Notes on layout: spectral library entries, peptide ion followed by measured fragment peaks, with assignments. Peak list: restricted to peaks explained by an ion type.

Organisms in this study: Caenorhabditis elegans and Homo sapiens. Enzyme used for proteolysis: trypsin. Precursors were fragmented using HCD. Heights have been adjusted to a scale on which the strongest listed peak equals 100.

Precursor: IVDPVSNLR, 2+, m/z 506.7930
159.113  1 "int(VS-CO)"
169.134  7 "int(PV-CO)"
175.119  13 "y1"
185.092  3 "int(DP-CO)"
185.165  57 "a2"
187.108  3 "int(VS)"
197.128  4 "int(PV)"
213.087  3 "int(DP)"
213.160  18 "b2"
215.103  3 "int(VD)"
288.203  4 "y2"
312.155  3 "int(VDP)"
315.166  1 "int(SNL)"
328.187  7 "b3"
343.203  9 "y6^2+"
402.246  1 "y3"
489.277  16 "y4"
588.345  9 "y5"
668.375  3 "y6-NH3"
685.398  100 "y6"
782.413  1 "y7-H2O"
783.397  3 "y7-NH3"
800.425  47 "y7"
899.496  8 "y8"
How sure: 0.99

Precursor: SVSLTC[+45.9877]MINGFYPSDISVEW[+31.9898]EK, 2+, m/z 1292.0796
120.081  2 "immonium F"
129.102  5 "y1-H2O"
147.113  2 "y1"
159.113  17 "a2"
173.129  7 "int(SL-CO)"
187.108  16 "b2"
201.123  7 "int(SL)"
215.139  2 "int(LT)"
251.052  7 "int(TC[+45.9877])"
256.129  17 "b3-H2O"
258.145  7 "y2-H2O"
274.140  14 "b3"
276.156  5 "y2"
281.045  5 "int(C[+45.9877]M)"
284.161  12 "int(SLT-H2O)"
300.119  14 "int(PSD)"
302.171  9 "int(SLT)"
316.150  4 "int(SDI)"
319.139  9 "int(NGF)"
330.110  3 "int(EW[+31.9898]-H2O)"
348.119  5 "int(EW[+31.9898])"
369.213  11 "b4-H2O"
382.092  10 "int(TC[+45.9877]M)"
413.202  12 "int(PSDI)"
451.167  2 "int(SLTC[+45.9877])"
463.183  3 "int(YPSD)"
470.260  9 "b5-H2O"
477.162  5 "int(EW[+31.9898]E)"
477.199  13 "y3-NH3"
488.272  7 "b5"
494.224  16 "y3"
495.176  5 "int(LTC[+45.9877]M)"
500.235  5 "int(PSDIS)"
605.256  11 "y4-H2O"
619.257  12 "b6-H2O"
623.268  32 "y4"
637.266  4 "b6"
722.338  17 "y5"
750.296  11 "b7-H2O"
768.307  6 "b7"
809.367  50 "y6"
863.378  4 "b8-H2O"
922.451  25 "y7"
1037.479  11 "y8"
1052.464  2 "b10"
1124.508  7 "y9"
1203.550  9 "y10-H2O"
1221.563  100 "y10"
1366.613  4 "y11-H2O"
1384.627  36 "y11"
1531.701  7 "y12"
1588.714  17 "y13"
1685.733  5 "y14-NH3"
1702.761  19 "y14"
1815.841  5 "y15"
1816.841  8 "y15 isotope"
How sure: 0.90